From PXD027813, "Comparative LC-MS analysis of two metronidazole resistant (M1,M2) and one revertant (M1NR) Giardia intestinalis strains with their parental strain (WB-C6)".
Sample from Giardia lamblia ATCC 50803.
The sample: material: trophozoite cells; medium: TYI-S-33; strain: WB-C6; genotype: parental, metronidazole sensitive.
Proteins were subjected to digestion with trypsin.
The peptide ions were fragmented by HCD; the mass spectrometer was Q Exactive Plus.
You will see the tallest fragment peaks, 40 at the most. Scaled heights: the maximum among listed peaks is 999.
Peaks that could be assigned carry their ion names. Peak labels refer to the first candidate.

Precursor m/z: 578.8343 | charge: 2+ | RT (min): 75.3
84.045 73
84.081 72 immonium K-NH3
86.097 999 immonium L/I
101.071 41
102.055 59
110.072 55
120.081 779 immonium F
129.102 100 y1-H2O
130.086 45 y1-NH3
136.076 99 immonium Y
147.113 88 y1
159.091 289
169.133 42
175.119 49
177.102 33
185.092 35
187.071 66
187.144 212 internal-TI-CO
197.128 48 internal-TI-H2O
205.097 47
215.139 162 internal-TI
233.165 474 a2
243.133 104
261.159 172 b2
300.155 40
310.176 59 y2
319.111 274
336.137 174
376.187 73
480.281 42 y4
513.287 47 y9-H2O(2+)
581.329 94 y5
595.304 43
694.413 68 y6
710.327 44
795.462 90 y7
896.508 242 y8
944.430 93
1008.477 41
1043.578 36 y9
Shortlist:
* LFTTITGLYK [99%]
Molecular formula: C56H89N11O15 | Precursor error: +0.1 ppm | Intensity explained: 70% | Protein's organism: Giardia intestinalis | Residues the ladder does not order: G7-L8